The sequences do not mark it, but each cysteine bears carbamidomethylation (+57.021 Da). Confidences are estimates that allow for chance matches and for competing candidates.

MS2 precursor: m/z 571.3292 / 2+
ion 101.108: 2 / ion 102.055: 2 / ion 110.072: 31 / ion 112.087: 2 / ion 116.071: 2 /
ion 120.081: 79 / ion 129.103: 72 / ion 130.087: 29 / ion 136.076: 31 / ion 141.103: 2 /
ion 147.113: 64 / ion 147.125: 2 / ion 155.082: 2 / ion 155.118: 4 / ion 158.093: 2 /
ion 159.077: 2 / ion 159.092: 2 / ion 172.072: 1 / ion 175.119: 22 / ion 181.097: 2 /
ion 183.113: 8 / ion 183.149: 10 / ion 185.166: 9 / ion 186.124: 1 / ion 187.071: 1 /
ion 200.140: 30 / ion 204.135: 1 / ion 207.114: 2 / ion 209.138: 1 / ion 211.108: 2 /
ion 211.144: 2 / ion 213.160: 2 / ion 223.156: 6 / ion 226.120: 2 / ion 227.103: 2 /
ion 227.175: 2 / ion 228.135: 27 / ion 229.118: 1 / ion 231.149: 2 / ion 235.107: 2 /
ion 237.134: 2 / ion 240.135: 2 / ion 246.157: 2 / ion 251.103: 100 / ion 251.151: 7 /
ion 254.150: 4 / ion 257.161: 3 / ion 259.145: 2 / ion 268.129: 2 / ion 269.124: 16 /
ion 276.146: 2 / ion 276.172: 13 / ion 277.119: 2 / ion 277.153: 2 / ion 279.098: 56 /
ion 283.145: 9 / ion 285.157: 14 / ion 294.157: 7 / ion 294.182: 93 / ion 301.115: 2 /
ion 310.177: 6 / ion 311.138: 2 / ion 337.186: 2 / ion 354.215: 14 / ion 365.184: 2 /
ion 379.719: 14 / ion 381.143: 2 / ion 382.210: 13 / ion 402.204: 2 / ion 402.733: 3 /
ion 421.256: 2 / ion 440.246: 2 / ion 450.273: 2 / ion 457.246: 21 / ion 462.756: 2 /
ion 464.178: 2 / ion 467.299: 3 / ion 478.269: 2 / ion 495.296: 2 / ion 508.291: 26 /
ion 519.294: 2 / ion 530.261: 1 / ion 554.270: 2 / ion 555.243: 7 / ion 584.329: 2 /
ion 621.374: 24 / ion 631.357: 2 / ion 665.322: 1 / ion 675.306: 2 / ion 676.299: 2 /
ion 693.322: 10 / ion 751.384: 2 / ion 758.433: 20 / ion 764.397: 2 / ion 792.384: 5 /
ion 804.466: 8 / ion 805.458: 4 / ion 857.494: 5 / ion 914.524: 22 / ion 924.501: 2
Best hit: NLGVHISFVR (confident, 99%)
PTMs: none
Molecular formula: C52H84N16O13
Calculated monoisotopic mass: 1140.6404 Da
Precursor error: +3.0 ppm
Share of listed intensity explained: 31%
Bond coverage: 7 of 9
Annotation: 110.072 (H immonium); 112.087 (R-NH3 immonium); 120.081 (F immonium); 158.093 (y1-NH3); 175.119 (y1); 200.140 (a2); 211.108 (b2-NH3); 228.135 (b2); 257.161 (a3); 268.129 (b3-NH3); 285.157 (b3); 294.157 (int(GVH)); 379.719 (y6^2+); 421.256 (y3); 508.291 (y4); 621.374 (y5); 758.433 (y6); 857.494 (y7); 914.524 (y8)

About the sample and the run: In terms of species, the sample is from Neurospora crassa. Sample details: strain: FGSC 2489; genotype: wild type; medium: Vogel's salts, pre-grown on 2% sucrose; treatment: cellobiose; dose: 0.5%; time: 2 minute. Protein digestion was performed with trypsin. The mass spectrometer was Q Exactive.